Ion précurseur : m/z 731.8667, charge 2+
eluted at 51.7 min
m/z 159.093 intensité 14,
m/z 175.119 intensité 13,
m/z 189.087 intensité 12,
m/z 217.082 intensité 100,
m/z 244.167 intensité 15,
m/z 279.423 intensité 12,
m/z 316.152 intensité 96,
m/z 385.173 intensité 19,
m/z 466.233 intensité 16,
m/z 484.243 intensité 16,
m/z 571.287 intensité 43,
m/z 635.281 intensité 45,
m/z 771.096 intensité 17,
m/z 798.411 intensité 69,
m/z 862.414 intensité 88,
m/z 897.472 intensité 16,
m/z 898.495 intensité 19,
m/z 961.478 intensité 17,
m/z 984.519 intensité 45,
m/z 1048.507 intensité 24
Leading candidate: SEVVSVGAVPSEM(ox)R, probability 0.99
Mods: oxidation on M13 | Theoretical neutral mass: 1461.7133 Da | Precursor mass error: +3.8 ppm | Matched intensity: 82% | Bond coverage: 7 of 13 | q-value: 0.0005 | Protein: SGNH hydrolase-type esterase domain-containing protein (THAPSDRAFT_9880, B8CCJ4) | Protein positions: 556-569 | Neutral mass: 1461.719 Da | Order not shown by the fragments: S1-E2, G7-V9, P10-M13
Peak identities:
* 175.119 = y1
* 635.281 = y5
* 862.414 = y8
* 961.478 = y9
* 1048.507 = y10
* 217.082 = b2
* 316.152 = b3
* 571.287 = y5-64
* 798.411 = y8-64
* 984.519 = y10-64
* 484.243 = b5-18
* 189.087 = a2

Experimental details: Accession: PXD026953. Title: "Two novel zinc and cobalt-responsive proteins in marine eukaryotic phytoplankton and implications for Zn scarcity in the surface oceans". Sample conditions: organism: Thalassiosira pseudonana; strain: CCMP1335; material: whole cells; treatment: cobalt added (no zinc); time: log phase; medium: EDTA-buffered trace metal seawater medium. Cleaved with trypsin. Data acquired on Q Exactive.